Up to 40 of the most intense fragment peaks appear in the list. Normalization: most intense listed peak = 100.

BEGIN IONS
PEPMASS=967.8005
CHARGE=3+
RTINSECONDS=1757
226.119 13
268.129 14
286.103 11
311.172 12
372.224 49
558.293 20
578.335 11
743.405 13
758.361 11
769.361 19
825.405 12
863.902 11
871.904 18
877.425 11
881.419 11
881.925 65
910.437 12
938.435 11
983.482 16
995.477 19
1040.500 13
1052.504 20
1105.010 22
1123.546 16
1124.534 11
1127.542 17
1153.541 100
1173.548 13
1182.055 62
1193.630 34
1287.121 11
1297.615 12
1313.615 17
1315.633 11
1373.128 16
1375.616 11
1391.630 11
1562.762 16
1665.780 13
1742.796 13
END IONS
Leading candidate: GLTGPIGPP[Oxidation]GP[Oxidation]AGAP[Oxidation]GDKGESGPSGP[Oxidation]AGPTGAR
Conf.: very low
Competing matches: GLTGPIGPP[Oxidation]GP[Oxidation]AGAP[Oxidation]GDKGESGP[Oxidation]SGPAGPTGAR [very low]
Neutral mass: 2900.380 Da
Assigned peaks, taking the likeliest candidate:
| m/z | ion |
|---|---|
| 226.119 | internal AGP |
| 268.129 | internal GPP[Oxidation] |
| 286.103 | internal P[Oxidation]GD |
| 311.172 | b4-H2O |
| 558.293 | y6 |
| 578.335 | b7-H2O |
| 863.902 | y19^2+ |
| 877.425 | y30^3+ |
| 983.482 | y11 |
| 1040.500 | y12 |
| 1105.010 | y25^2+ |
| 1127.542 | y13 |
| 1153.541 | y26^2+ |
| 1173.548 | y27-NH3^2+ |
| 1182.055 | y27^2+ |
| 1287.121 | y29^2+ |
| 1313.615 | y15 |
| 1315.633 | y30^2+ |

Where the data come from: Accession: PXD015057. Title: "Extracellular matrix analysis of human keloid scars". The sample under study is from Homo sapiens. Recorded for this sample: material: dermis (de-epithelialized skin); extract: 4 M guanidine hydrochloride (integral ECM fraction). Digestion was done with trypsin. The spectra were recorded on Q Exactive.